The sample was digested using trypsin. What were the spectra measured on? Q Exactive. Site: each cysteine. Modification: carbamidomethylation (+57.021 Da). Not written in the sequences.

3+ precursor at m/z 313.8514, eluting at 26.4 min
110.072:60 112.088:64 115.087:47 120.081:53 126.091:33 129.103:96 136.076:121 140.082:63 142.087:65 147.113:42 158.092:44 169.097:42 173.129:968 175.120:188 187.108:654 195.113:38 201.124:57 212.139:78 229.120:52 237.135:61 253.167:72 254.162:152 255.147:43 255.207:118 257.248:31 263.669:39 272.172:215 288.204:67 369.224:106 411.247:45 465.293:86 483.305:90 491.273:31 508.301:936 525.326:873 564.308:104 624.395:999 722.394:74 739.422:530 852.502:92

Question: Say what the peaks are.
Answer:
* 112.088 = immonium R-NH3
* 158.092 = y1-NH3
* 173.129 = a2
* 175.120 = y1
* 201.124 = b2
* 229.120 = internal LD
* 254.162 = y2-H2O
* 255.147 = y2-NH3
* 272.172 = y2
* 411.247 = y3-NH3
* 508.301 = y4-NH3
* 525.326 = y4
* 624.395 = y5
* 722.394 = y6-NH3
* 739.422 = y6
* 852.502 = y7

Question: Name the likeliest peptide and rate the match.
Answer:
#1 SLDVPRPR | 99%

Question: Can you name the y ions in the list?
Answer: y1, y2, y4, y5, y6 and y7.

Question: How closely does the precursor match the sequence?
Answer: The theoretical value, m/z 313.8505, yields a relative error of +2.8 ppm.